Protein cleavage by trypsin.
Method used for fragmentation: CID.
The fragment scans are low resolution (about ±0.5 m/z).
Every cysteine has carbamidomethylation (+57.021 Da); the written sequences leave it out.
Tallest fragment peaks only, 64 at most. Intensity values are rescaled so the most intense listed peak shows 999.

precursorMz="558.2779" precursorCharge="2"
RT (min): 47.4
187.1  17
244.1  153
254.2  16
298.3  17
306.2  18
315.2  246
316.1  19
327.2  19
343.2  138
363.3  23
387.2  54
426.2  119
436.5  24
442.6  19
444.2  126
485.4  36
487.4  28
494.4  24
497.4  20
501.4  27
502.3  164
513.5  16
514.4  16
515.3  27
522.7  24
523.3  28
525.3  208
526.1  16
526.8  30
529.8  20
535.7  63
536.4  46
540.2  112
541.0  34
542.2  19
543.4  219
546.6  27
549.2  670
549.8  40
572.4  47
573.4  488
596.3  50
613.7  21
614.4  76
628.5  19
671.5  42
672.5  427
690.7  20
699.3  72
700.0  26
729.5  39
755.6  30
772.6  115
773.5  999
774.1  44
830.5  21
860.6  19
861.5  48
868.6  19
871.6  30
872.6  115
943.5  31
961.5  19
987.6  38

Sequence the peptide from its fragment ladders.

The precursor ion (m/z 558.2779, charge 2+) has a neutral mass of 1114.541 Da.

y series, C-terminal end first, starting from the mass of water plus a proton (19.018):
y 502.3: +483.3 = a gap of unknown composition
y 573.4: +71.1 = A
y 672.5: +99.1 = V
y 773.5: +101.0 = T
y 872.6: +99.1 = V
y 987.6: +115.0 = D
Interval from the last y ion to the full peptide (MH+): 127.9 = possibly K/Q, or A + G

For the b series, read from the N-terminus and start from a proton (1.007):
b 244.1: +243.1 = possibly D + K/Q, or E + N, or G + W, or R + S
b 343.2: +99.1 = V
b 444.2: +101.0 = T
b 543.4: +99.2 = V
b 614.4: +71.0 = A
b 729.5: +115.1 = D
b 830.5: +101.0 = T
b 961.5: +131.0 = M
Interval from the last b ion to the full peptide (MH+ less H2O): 136.0 = a gap of unknown composition

What the steps support is <gap 127.9>DVTVADTM<gap 136.0>; they leave the rest open.

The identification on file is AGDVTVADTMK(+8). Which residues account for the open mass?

127.9 = AG (calculated 128.059)
136.0 = K(+8) (calculated 136.109)
Its calculated mass is 1114.542 Da, and the precursor gives 1114.541.

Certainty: high
Fragment assignments:
- 244.1: b(3)
- 315.2: a(4)
- 343.2: b(4)
- 426.2: b(5)-H2O
- 444.2: b(5)
- 494.4: y(9)++
- 502.3: y(4)
- 515.3: a(6)
- 525.3: b(6)-H2O
- 526.1: b(6)-H2O M+1
- 543.4: b(6)
- 549.2: prec-H2O++
- 573.4: y(5)
- 596.3: b(7)-H2O
- 614.4: b(7)
- 672.5: y(6)
- 729.5: b(8)
- 755.6: y(7)-H2O
- 773.5: y(7)
- 830.5: b(9)
- 872.6: y(8)
- 943.5: b(10)-H2O
- 961.5: b(10)
- 987.6: y(9)